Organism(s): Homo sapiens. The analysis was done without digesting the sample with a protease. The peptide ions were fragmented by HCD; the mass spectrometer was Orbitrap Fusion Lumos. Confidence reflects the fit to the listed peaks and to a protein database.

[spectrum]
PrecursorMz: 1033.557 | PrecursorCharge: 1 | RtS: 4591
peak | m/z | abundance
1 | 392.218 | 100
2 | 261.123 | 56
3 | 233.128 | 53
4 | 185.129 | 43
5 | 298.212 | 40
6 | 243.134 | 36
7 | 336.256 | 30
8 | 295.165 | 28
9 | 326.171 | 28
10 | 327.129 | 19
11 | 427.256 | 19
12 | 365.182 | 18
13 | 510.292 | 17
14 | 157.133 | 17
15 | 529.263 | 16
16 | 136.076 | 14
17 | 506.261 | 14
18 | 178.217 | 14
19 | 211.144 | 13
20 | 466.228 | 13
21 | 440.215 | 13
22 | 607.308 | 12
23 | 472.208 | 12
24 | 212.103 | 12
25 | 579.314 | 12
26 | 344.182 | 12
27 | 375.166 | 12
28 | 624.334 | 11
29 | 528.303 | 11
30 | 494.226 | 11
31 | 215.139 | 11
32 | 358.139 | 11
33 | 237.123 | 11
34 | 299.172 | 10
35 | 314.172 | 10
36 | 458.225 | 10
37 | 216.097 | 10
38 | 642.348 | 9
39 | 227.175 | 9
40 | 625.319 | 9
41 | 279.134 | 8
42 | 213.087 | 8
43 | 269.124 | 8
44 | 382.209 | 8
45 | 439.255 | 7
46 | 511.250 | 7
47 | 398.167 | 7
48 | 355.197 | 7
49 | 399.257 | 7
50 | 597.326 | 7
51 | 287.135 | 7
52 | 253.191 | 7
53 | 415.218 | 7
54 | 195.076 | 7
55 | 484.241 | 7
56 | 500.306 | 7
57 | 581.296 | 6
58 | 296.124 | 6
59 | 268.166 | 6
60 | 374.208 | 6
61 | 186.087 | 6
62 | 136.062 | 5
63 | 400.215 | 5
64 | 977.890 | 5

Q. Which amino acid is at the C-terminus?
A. Leucine or isoleucine, written L/I.

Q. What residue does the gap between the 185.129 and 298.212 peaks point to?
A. Peak-to-peak difference 113.083; matches leucine or isoleucine (L/I), residue mass 113.084.

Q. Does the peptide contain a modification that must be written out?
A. No modifications to list.

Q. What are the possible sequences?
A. ALLETNPYL
Estimated confidence: 0.99

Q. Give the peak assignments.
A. 136.076 imm Y, 157.133 a2, 185.129 b2, 295.165 y2, 298.212 b3, 326.171 int(LET-H2O), 344.182 int(LET), 374.208 y3-H2O, 375.166 int(NPY), 392.218 y3, 427.256 b4, 458.225 int(LETN), 500.306 a5, 506.261 y4, 510.292 b5-H2O, 528.303 b5, 607.308 y5, 624.334 b6-H2O, 625.319 b6-NH3, 642.348 b6

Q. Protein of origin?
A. Putative lipid scramblase CLPTM1 (CLPTM1, O96005), residues 348 to 356.

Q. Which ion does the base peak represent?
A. The peak at m/z 392.218 is y3: the last 3 residues (PYL), charge 1+.

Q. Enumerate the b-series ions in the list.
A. b2, b3, b4, b5 and b6.